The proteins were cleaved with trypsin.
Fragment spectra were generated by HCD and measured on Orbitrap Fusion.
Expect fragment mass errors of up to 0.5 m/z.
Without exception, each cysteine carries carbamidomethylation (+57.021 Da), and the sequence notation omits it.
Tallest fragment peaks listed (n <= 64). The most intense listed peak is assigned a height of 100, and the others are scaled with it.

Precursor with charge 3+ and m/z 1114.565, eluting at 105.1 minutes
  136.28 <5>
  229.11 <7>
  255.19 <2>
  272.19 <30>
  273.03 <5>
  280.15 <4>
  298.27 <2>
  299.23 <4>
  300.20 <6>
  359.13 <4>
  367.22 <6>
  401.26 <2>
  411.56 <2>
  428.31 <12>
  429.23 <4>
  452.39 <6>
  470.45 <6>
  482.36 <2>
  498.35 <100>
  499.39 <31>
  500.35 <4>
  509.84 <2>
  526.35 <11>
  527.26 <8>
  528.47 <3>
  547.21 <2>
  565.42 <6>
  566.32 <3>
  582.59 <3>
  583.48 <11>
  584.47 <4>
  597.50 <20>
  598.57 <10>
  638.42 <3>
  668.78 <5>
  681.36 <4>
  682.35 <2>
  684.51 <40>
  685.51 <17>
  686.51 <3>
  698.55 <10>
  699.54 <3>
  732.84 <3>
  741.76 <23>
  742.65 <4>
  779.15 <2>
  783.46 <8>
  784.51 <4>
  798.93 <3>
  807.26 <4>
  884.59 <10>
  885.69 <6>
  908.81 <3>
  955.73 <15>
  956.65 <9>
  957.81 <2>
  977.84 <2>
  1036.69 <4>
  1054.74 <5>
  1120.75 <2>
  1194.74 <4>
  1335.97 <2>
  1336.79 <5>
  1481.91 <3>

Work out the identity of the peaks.
ion	m/z
imm Y	136.28
y2	272.19
y3	401.26
b5-H2O	452.39
b5	470.45
y4	498.35
y4 isotope	499.39
b6-H2O	565.42
b6-H2O isotope	566.32
b6	583.48
b6 isotope	584.47
y5	597.50
y5 isotope	598.57
y6	684.51
y6 isotope	685.51
b7	698.55
b7 isotope	699.54
y14++	741.76
y7	783.46
y7 isotope	784.51
y8	884.59
y8 isotope	885.69
y9	955.73
y9 isotope	956.65
y10	1054.74
b13	1335.97

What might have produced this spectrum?
1) ATPSLLDPIQVEAYGSSMPMAQVATVSVPEPR: 99%

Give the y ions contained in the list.
y2, y3, y4, y5, y6, y7, y8, y9, y10 and y14.

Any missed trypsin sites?
Missed sites: 0.